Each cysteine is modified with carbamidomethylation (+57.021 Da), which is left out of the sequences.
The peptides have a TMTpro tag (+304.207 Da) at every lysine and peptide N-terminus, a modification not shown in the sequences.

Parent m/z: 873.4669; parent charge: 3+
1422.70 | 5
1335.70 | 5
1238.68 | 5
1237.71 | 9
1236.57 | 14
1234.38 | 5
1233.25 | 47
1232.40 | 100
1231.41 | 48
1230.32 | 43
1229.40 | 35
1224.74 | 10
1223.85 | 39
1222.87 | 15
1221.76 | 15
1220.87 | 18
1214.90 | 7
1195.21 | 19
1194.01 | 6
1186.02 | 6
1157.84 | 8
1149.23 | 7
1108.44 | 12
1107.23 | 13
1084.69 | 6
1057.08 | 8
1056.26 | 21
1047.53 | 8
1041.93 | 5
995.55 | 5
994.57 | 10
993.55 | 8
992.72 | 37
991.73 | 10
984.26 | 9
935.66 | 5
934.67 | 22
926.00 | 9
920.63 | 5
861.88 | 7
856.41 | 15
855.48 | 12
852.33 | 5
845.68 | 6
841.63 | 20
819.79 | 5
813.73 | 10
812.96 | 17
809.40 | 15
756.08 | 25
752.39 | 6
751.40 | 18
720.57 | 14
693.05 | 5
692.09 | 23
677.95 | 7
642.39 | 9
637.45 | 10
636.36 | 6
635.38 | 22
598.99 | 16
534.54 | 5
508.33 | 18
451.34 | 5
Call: TGGDKESVGANNENEGK [very high, 99%]
Modifications: only the fixed ones; Calculated monoisotopic mass: 2617.3765 Da; Precursor mass error: +0.9 ppm; Share of listed intensity explained: 36%; Bond coverage: 13 of 16; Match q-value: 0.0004; From protein: Isoform 8 of Dystonin (DST, Q03001-13); Residues: 44-60
Fragment assignments:
1422.70 | 5 <y11>
1335.70 | 5 <y10>
1238.68 | 5 <unknown>
1237.71 | 9 <y9 isotope>
1236.57 | 14 <y9>
1234.38 | 5 <unknown>
1233.25 | 47 <unknown>
1232.40 | 100 <unknown>
1231.41 | 48 <unknown>
1230.32 | 43 <unknown>
1229.40 | 35 <unknown>
1224.74 | 10 <unknown>
1223.85 | 39 <unknown>
1222.87 | 15 <unknown>
1221.76 | 15 <unknown>
1220.87 | 18 <unknown>
1214.90 | 7 <unknown>
1195.21 | 19 <unknown>
1194.01 | 6 <unknown>
1186.02 | 6 <unknown>
1157.84 | 8 <unknown>
1149.23 | 7 <unknown>
1108.44 | 12 <unknown>
1107.23 | 13 <y16 2+>
1084.69 | 6 <b16 2+>
1057.08 | 8 <unknown>
1056.26 | 21 <b15 2+>
1047.53 | 8 <unknown>
1041.93 | 5 <unknown>
995.55 | 5 <y6 isotope>
994.57 | 10 <y6>
993.55 | 8 <unknown>
992.72 | 37 <y13 2+>
991.73 | 10 <b14 2+>
984.26 | 9 <unknown>
935.66 | 5 <unknown>
934.67 | 22 <b13 2+>
926.00 | 9 <unknown>
920.63 | 5 <unknown>
861.88 | 7 <unknown>
856.41 | 15 <unknown>
855.48 | 12 <unknown>
852.33 | 5 <unknown>
845.68 | 6 <unknown>
841.63 | 20 <unknown>
819.79 | 5 <unknown>
813.73 | 10 <unknown>
812.96 | 17 <b11 2+>
809.40 | 15 <unknown>
756.08 | 25 <b10 2+>
752.39 | 6 <y4 isotope>
751.40 | 18 <y4>
720.57 | 14 <b9 2+>
693.05 | 5 <unknown>
692.09 | 23 <b8 2+>
677.95 | 7 <unknown>
642.39 | 9 <b7 2+>
637.45 | 10 <y3>
636.36 | 6 <b4 isotope>
635.38 | 22 <b4>
598.99 | 16 <b6 2+>
534.54 | 5 <b5 2+>
508.33 | 18 <y2>
451.34 | 5 <y1>

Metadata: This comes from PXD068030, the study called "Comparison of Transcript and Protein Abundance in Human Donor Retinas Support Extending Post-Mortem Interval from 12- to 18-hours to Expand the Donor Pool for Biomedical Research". The biological material was derived from Homo sapiens. The study tested whether extending the post-mortem interval from 12 to 18 hours changes transcript and protein abundance in human donor retinas. Paired eyes from 7 donors were used: the right eye retina was preserved at 12 hours and the left eye at 18 hours. Proteins were measured by TMTpro 16-plex quantitative proteomics, with all samples in one multiplex split into high-pH fractions. Recorded for this sample: material: retina (macular punch inferior to fovea); mixed in multiplex: post-mortem interval 12 h and 18 h, 7 donors; fraction: high pH fraction 22% acetonitrile. Digestion protease: trypsin. These are CID spectra acquired on Orbitrap Eclipse. Fragment tolerance: 0.5 m/z.